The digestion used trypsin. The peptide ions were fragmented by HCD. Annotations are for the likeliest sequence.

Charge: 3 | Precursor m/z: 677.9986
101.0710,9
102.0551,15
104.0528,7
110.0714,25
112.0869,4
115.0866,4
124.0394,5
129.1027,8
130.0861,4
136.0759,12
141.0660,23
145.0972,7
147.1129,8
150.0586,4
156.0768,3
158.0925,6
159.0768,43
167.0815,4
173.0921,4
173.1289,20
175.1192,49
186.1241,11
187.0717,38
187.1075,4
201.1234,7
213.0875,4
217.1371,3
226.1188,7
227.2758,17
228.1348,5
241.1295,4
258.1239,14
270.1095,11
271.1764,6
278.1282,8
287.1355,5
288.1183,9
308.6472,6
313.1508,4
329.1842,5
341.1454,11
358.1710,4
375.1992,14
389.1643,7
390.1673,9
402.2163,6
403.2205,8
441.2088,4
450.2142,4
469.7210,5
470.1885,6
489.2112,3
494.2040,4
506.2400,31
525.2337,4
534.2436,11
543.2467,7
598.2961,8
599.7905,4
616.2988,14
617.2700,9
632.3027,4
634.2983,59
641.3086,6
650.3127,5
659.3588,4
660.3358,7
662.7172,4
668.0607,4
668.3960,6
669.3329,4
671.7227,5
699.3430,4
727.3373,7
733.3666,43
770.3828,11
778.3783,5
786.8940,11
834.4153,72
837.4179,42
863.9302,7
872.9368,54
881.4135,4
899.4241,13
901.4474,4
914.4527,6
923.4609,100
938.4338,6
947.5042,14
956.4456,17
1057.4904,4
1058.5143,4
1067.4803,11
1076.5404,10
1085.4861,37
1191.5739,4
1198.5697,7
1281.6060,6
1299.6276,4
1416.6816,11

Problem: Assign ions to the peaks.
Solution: y1 +R = 175.1192, y3 +AE = 375.1992, y4 +M = 506.2400, y5 +Q = 634.2983, y6 +V = 733.3666, y7 +T = 834.4153, y8 +I = 947.5042, y9 +E = 1076.5404, y10 +D = 1191.5739, y12 +PQ = 1416.6816, y13^2 +R = 786.8940, y14^2 +T = 837.4179, y15^2 +A = 872.9368, y16^2 +T = 923.4609, b2 +GE = 187.0717, b3 +T = 288.1183, b9 = 956.4456, b10 +E = 1085.4861, b10^2 = 543.2467, b11 +I = 1198.5697, b11^2 = 599.7905, b12 +T = 1299.6276, b12^2 = 650.3127, y1-NH3 = 158.0925, y2-NH3 = 287.1355, y3-NH3 = 358.1710, y4-NH3 = 489.2112, y5-NH3 = 617.2700, y5-H2O^2 = 308.6472, y13-NH3^2 = 778.3783, y15-H2O^2 = 863.9302, y16-H2O^2 = 914.4527, b3-H2O = 270.1095, b4-H2O = 341.1454, b6-H2O = 598.2961, b9-H2O = 938.4338, b9-H2O^2 = 469.7210, b10-H2O = 1067.4803, b10-H2O^2 = 534.2436, b12-H2O = 1281.6060, b12-H2O^2 = 641.3086, a2 = 159.0768, a10 = 1057.4904, internal TA-CO = 145.0972, internal TA = 173.0921, internal TV-CO = 173.1289, internal TV = 201.1234, internal PQ = 226.1188, internal VQ = 228.1348, internal TVQ = 329.1842, internal PQDE = 470.1885, imm Q = 101.0710, imm E = 102.0551, imm M = 104.0528, imm R-NH3 = 112.0869

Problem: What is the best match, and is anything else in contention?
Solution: GETATRPQDEITVQMAER, 99%

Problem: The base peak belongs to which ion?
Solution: mz=923.4609; ion=y16^2; description=the last 16 residues (TATRPQDEITVQMAER), charge 2+

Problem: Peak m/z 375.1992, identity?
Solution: m/z 375.1992 is identified as y3, representing the last 3 residues (AER), charge 1+.

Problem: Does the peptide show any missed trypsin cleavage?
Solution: No site was missed.